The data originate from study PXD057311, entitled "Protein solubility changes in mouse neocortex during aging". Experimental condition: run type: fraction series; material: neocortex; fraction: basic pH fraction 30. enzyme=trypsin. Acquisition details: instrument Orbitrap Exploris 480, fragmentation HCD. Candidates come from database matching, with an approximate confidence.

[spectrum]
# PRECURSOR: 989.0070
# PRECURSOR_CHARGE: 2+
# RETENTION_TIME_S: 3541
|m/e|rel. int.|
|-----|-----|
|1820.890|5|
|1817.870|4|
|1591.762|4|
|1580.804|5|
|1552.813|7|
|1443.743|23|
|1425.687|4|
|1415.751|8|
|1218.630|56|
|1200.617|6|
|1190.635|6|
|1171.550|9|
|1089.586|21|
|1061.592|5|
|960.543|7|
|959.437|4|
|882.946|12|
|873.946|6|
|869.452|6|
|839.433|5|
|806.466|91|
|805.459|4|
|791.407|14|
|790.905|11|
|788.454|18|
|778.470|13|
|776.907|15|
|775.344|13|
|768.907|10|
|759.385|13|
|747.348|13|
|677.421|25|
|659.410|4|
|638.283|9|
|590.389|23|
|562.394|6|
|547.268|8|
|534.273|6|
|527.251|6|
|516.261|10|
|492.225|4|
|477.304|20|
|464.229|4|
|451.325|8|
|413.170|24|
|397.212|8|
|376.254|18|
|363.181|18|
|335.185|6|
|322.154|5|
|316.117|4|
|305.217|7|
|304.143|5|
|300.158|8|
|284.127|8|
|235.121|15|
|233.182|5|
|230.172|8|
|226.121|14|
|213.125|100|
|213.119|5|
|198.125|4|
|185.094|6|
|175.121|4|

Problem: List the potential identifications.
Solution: [+304.2071]-ATLSEPGEEPQHPSPP [near certain]

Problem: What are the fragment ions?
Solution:
mz,ion
185.094,int PS
198.125,int PQ-28
213.125,y(2)
226.121,int PQ
235.121,int HP
284.127,int EPG
300.158,y(3)
304.143,int HPS-18
305.217,whole tag
316.117,int GEE
322.154,int HPS
363.181,int PQH
376.254,b(1)
397.212,y(4)
413.170,int EPGE
477.304,b(2)
492.225,int EPQH
516.261,y(5)-18
534.273,y(5)
547.268,int PQHPS
562.394,a(3)
590.389,b(3)
638.283,int PGEEPQ
659.410,b(4)-18
677.421,b(4)
759.385,y(7)
778.470,a(5)
788.454,b(5)-18
790.905,b(12)^2+
791.407,b(12)^2+ M+1
806.466,b(5)
839.433,b(13)^2+
873.946,b(14)-18^2+
882.946,b(14)^2+
960.543,b(7)
1061.592,a(8)
1089.586,b(8)
1171.550,y(11)
1190.635,a(9)
1200.617,b(9)-18
1218.630,b(9)
1415.751,a(11)
1443.743,b(11)
1552.813,a(12)
1580.804,b(12)

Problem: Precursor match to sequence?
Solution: Theoretical m/z 988.9979; mass error +9.2 ppm.